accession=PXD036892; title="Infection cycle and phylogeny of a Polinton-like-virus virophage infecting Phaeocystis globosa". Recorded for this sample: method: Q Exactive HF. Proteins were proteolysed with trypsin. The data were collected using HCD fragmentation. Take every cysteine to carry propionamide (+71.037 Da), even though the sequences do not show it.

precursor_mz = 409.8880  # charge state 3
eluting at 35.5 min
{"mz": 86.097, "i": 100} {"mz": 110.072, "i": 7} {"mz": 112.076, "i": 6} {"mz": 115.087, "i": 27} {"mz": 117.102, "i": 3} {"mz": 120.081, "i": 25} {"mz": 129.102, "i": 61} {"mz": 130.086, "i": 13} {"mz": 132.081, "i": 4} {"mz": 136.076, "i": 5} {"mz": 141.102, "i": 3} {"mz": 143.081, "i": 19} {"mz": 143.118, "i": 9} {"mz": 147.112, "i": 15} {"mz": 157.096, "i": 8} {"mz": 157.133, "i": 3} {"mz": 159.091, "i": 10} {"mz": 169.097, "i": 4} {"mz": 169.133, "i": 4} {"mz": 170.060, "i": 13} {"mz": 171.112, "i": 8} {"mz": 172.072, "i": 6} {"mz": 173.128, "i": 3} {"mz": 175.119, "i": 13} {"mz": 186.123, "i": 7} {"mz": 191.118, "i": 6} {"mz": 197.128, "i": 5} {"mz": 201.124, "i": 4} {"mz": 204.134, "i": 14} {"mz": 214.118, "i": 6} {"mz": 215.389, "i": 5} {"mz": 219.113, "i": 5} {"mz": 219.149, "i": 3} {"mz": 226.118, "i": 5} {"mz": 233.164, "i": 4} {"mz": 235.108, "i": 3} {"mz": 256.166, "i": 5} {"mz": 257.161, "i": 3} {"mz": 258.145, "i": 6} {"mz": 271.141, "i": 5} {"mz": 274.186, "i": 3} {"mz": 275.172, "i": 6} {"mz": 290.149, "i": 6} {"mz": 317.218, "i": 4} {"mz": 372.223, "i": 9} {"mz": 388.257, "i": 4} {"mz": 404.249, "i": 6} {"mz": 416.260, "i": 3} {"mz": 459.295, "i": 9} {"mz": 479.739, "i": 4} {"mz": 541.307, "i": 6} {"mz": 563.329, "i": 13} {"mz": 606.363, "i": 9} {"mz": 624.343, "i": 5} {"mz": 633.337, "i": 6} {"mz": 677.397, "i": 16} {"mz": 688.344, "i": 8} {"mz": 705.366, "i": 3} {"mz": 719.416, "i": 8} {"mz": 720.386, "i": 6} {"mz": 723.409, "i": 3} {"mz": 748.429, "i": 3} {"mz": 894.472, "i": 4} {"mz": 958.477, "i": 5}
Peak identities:
147.11	y1
204.13	y2
317.22	y3
404.25	y4
541.31	y5
688.34	y6
958.48	y9
479.74	y9++
171.11	b2
129.10	y1-H2O
130.09	y1-NH3
186.12	y2-H2O
624.34	y6-CH4SO
723.41	y7-CH4SO
894.47	y9-CH4SO
143.12	a2
214.12	int. GVG
258.15	int. SIG
271.14	int. VGN
86.10	imm. L/I
110.07	imm. H
Possible peptides:
#1 LGVGNVM(ox)HSIGK	0.99
Modifications: oxidation on M7; Elemental formula: C52H90N16O16S; Theoretical neutral mass: 1226.6441 Da; Residues the ladder does not order: L1-G2, G4-V6